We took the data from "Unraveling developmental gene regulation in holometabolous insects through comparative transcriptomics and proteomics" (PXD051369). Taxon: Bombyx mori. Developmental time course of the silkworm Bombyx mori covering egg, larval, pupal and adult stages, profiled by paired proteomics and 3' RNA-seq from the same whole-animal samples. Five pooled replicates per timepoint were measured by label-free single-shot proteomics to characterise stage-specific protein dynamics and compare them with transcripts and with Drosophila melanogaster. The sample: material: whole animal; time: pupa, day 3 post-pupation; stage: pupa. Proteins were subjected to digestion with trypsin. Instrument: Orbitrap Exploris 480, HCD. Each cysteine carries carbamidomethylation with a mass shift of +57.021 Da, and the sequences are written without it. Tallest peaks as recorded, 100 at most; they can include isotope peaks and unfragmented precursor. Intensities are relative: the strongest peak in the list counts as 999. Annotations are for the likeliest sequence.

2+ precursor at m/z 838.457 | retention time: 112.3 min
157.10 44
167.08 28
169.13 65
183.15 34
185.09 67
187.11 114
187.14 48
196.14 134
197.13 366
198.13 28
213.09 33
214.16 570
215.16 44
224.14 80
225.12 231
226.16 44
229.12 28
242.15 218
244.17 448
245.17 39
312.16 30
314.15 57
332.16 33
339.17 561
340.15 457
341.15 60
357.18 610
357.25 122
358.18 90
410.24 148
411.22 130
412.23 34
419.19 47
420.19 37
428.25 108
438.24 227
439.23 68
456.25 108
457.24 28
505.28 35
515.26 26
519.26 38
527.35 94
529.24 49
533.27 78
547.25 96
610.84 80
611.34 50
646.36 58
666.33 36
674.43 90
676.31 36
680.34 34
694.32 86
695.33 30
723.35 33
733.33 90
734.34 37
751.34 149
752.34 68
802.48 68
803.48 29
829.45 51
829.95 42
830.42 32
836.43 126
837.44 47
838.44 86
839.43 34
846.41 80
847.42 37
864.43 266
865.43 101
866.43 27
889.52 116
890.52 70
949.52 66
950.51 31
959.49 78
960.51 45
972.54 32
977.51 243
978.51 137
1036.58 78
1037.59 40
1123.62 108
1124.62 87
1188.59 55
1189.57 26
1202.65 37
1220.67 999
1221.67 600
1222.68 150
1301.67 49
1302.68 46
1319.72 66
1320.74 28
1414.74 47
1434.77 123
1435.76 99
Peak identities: y2 = 244.17; y3 = 357.25; y5 = 527.35; y6 = 674.43; y8 = 802.48; y9 = 889.52; y10 = 1036.58; y11 = 1123.62; y12 = 1220.67; y12^2 = 610.84; y14 = 1434.77; b2 = 242.15; b3 = 357.18; b4 = 456.25; y2-H2O = 226.16; y12-H2O = 1202.65; b2-H2O = 224.14; b2-NH3 = 225.12; b3-H2O = 339.17; b3-NH3 = 340.15; b4-H2O = 438.24; b14-H2O = 1414.74; a2 = 214.16; a4 = 428.25; precursor-H2O^2 = 829.45; internal PS-CO = 157.10; internal PS-H2O = 167.08; internal VP-CO = 169.13; internal PS = 185.09; internal VP = 197.13; internal ID = 229.12; internal DVP = 312.16; internal PSFS = 419.19; internal PSFSGA = 547.25; internal VP isotope = 198.13; a2 isotope = 215.16; y2 isotope = 245.17; b3-NH3 isotope = 341.15; b3 isotope = 358.18; y12^2 isotope = 611.34; y8 isotope = 803.48; precursor-H2O^2 isotope = 829.95; y10 isotope = 1037.59; y11 isotope = 1124.62; y12 isotope = 1221.67; y12 2nd isotope = 1222.68
What it could be:
1) QIDVPSFSGAFGILPK, near certain, 99%
Chemical formula: C79H122N18O22
Calculated monoisotopic mass: 1674.8981 Da
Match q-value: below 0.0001
Neutral mass: 1674.899 Da
Order taken from the database: Q1-I2, G9-A10, G12-I13, P15-K16